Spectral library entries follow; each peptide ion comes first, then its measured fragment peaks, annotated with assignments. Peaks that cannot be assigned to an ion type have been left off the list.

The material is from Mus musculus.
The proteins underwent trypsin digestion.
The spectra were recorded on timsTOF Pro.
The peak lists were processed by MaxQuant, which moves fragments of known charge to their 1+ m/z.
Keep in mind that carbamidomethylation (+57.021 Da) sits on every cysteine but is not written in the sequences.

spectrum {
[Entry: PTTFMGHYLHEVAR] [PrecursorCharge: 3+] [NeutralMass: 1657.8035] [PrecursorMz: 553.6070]
# m/e|norm. int.|assignment
282.143|55|b3-H2O
326.126|67|internal-MGH
345.222|92|y3
358.149|80|internal-GHY
473.193|60|internal-FMGH
474.265|352|y4
594.298|99|y5-NH3
611.324|896|y5
617.276|55|b6-H2O
724.409|904|y6
772.343|68|b7
887.474|999|y7
1024.532|551|y8
1081.553|921|y9
1194.577|53|y10-H2O
1212.593|786|y10
1359.662|728|y11
1442.698|143|y12-H2O
1460.710|910|y12
1544.740|144|y13-NH3
1561.759|932|y13
1658.809|187|prec
}
Conf.: 0.99